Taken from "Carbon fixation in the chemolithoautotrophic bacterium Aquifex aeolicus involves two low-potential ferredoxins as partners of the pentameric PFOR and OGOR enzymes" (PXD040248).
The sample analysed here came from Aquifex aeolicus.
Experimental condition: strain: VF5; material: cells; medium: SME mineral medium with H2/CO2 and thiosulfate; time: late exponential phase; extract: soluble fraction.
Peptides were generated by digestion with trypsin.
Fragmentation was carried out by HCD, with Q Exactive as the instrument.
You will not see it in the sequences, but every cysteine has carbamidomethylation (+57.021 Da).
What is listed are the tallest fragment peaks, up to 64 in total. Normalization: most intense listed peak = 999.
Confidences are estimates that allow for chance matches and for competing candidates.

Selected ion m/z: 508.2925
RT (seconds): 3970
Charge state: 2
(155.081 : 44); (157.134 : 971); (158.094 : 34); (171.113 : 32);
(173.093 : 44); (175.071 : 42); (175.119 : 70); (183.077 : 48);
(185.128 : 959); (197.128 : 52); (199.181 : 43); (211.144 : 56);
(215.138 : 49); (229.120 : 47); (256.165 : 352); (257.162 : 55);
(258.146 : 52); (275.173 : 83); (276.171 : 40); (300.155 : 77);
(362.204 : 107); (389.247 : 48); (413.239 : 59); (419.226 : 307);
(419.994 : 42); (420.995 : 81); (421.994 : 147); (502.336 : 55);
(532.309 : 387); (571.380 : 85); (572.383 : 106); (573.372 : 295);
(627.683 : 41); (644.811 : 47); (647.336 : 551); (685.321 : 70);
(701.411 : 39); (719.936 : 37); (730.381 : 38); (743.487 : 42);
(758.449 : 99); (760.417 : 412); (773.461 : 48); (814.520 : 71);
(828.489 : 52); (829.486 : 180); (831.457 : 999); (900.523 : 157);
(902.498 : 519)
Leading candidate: LAALDIGSQK (confidence 99%)
Elemental formula: C44H78N12O15 | Theoretical neutral mass: 1014.5710 Da | Error: -0.5 ppm | Bonds covered: 8 of 9 | Source protein: Cell division protein FtsA (ftsA, O66808) | Species: Aquifex aeolicus | Order not shown by the fragments: Q9-K10
Peak assignments: y8 831.457, a2 157.134, b2 185.128, y6 647.336, y9 902.498, y7 760.417, y5 532.309, b3 256.165, y4 419.226, y3 362.204, y2 275.173, internal-ALD 300.155, internal-ALDI 413.239, y2-H2O 257.162, y2-NH3 258.146, internal-LD 229.120, internal-IG 171.113